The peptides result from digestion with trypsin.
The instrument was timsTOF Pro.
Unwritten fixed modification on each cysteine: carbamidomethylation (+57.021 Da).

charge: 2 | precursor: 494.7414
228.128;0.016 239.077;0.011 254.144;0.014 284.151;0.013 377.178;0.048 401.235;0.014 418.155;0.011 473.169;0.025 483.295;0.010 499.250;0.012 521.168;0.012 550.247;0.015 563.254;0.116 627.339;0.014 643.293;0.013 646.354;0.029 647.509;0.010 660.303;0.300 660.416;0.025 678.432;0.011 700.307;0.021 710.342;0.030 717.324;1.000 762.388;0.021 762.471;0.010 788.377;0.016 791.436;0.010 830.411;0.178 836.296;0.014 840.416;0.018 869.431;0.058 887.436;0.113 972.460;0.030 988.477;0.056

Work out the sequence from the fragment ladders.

Precursor neutral mass is 987.468 Da (m/z 494.7414, charge state 2+).

y-ion series, C-terminus onward, starting at 19.018 (water plus a proton):
y(n) 377.178: +358.160 = an unresolved gap
y(n) 563.254: +186.076 = W
y(n) 660.303: +97.049 = P
y(n) 717.324: +57.021 = G
y(n) 830.411: +113.087 = L/I
y(n) 887.436: +57.025 = G
What is left from the last y ion to MH+: 101.04 = T

Together the steps give TGLGPW[358.160 Da], with each open stretch written as its mass. L is written for L/I.

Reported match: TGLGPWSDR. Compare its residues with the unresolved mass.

The gap of 358.160 is SDR, calculated 358.160.
Total: 987.477 Da calculated, 987.468 Da from the precursor.

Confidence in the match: 99%
Explained peaks: 254.144 [b3-H2O], 377.178 [y3], 563.254 [y4], 643.293 [y5-NH3], 660.303 [y5], 700.307 [y6-NH3], 717.324 [y6], 830.411 [y7], 869.431 [y8-H2O], 887.436 [y8], 988.477 [prec]